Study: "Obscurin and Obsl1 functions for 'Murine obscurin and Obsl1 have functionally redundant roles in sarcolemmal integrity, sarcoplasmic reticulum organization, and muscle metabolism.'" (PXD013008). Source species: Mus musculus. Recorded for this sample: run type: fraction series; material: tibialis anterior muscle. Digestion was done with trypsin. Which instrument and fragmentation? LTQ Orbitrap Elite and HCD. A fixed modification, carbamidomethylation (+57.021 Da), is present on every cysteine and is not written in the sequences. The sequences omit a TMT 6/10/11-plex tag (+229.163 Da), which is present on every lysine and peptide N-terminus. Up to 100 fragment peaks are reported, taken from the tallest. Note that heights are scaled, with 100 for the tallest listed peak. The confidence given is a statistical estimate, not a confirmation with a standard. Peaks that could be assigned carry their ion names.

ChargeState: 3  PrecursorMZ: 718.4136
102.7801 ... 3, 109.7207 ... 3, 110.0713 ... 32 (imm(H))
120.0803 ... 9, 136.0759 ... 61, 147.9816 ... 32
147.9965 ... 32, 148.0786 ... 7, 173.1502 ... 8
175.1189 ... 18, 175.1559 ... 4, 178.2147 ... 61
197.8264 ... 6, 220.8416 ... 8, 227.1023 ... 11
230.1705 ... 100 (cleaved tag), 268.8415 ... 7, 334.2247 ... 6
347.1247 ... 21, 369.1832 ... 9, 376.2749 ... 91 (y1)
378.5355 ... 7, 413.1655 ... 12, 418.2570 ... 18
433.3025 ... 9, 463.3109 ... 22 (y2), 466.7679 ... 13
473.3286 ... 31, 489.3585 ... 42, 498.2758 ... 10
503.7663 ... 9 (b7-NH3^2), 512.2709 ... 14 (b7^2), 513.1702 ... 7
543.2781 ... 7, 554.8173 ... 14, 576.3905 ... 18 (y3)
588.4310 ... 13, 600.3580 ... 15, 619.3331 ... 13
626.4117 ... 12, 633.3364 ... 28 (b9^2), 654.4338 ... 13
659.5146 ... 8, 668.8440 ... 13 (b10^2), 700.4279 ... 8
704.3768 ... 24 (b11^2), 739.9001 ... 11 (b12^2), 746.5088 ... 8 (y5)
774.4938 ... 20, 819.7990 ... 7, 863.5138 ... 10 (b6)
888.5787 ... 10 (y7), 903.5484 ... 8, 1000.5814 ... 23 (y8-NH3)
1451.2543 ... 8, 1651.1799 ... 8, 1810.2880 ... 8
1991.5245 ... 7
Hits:
1. SRPVGHCLEAAAVLSK (very high)
Theoretical neutral mass: 2152.2192 Da | Precursor error: -0.1 ppm | Explained intensity: 40% | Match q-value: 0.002 | Protein: Pyruvate dehydrogenase E1 component subunit beta, mitochondrial (Pdhb, Q9D051) | Position in protein: 243-258 | Observed mass: 2152.219 Da | Order taken from the database: S1-H6, L8-E9